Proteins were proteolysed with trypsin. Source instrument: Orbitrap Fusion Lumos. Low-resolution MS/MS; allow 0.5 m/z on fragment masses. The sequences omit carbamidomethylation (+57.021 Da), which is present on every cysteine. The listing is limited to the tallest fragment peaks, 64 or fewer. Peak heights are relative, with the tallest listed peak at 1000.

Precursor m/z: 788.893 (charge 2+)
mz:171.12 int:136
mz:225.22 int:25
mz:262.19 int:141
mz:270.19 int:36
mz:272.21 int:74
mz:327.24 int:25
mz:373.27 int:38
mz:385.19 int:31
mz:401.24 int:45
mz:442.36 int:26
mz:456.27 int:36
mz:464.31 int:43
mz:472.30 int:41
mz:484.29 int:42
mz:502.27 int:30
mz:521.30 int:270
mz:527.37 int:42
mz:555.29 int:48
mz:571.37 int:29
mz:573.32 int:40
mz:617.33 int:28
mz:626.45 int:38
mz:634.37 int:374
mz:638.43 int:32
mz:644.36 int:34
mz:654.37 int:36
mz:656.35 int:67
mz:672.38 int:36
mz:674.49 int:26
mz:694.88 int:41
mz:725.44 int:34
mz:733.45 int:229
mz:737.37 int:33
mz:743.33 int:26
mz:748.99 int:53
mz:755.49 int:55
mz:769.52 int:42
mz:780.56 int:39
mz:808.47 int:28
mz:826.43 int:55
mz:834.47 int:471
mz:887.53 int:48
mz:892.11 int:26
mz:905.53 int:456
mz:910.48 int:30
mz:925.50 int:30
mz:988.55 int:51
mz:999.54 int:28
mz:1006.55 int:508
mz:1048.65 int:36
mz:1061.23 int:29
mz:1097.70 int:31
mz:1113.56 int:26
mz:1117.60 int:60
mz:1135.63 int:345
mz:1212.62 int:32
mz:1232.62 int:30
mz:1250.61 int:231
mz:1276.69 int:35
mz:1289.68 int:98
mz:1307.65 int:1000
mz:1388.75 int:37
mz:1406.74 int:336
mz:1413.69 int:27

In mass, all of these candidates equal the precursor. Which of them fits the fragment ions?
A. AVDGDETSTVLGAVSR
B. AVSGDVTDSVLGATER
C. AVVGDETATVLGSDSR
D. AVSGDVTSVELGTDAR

C fits best. Matched ions (b and y): 5 for A, 3 for B, 21 for C and 3 for D.

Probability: 0.99
Peak labels: 171.12 -> b2+; 262.19 -> y2+; 270.19 -> b3+; 327.24 -> b4+; 442.36 -> b5+; 464.31 -> y4+; 521.30 -> y5+; 571.37 -> b6+; 634.37 -> y6+; 644.36 -> a7+; 672.38 -> b7+; 725.44 -> b8-H2O+; 733.45 -> y7+; 743.33 -> b8+; 826.43 -> b9-H2O+; 834.47 -> y8+; 887.53 -> y9-H2O+; 905.53 -> y9+; 925.50 -> b10-H2O+; 988.55 -> y10-H2O+; 1006.55 -> y10+; 1113.56 -> b12+; 1117.60 -> y11-H2O+; 1135.63 -> y11+; 1232.62 -> y12-H2O+; 1250.61 -> y12+; 1289.68 -> y13-H2O+; 1307.65 -> y13+; 1388.75 -> y14-H2O+; 1406.74 -> y14+